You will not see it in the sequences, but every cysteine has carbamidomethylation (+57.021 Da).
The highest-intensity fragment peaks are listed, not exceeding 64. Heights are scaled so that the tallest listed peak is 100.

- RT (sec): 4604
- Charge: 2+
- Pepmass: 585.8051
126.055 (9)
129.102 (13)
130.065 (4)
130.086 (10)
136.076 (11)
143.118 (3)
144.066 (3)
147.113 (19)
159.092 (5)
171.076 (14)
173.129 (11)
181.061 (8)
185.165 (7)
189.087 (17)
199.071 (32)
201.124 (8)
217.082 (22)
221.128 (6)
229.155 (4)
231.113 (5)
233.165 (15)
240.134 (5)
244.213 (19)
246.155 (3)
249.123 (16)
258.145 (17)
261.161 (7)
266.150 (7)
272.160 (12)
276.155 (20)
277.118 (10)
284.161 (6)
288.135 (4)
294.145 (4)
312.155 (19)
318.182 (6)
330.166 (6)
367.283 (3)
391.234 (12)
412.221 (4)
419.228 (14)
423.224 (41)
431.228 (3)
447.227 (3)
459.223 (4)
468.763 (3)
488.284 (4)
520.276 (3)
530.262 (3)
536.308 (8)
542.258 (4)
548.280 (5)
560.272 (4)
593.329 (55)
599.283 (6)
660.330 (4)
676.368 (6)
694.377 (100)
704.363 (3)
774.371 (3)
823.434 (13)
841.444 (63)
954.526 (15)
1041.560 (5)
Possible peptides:
1. ESLFTGLFEK [almost certain, 99%]
Calculated mass: 1169.5968 Da
Mass error: -1.0 ppm
Matched intensity: 78%
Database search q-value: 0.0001
Neutral mass: 1169.596 Da
Stretches of unproven order: none
Assigned peaks:
y1-H2O 129.10
y1-NH3 130.09
y1 147.11
internal-SL-CO 173.13
a2 189.09
b2-H2O 199.07
internal-SL 201.12
b2 217.08
internal-FT-CO 221.13
internal-FT-H2O 231.11
internal-LF-CO 233.17
internal-FT 249.12
y2-H2O 258.15
internal-LF 261.16
internal-TGL 272.16
y2 276.16
internal-FE 277.12
b3-H2O 312.16
internal-GLF 318.18
b3 330.17
y7-H2O++ 412.22
internal-LFTG 419.23
y3 423.22
internal-GLFE 447.23
b4-H2O 459.22
y8-H2O++ 468.76
y4 536.31
b5-H2O 560.27
y5 593.33
y6-H2O 676.37
y6 694.38
y7-H2O 823.43
y7 841.44
y8 954.53
y9 1041.56

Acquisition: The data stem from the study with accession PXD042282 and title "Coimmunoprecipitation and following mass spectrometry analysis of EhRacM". The sample derives from Entamoeba histolytica HM-1:IMSS. Cleaved with trypsin. These spectra were measured on Orbitrap Fusion Lumos.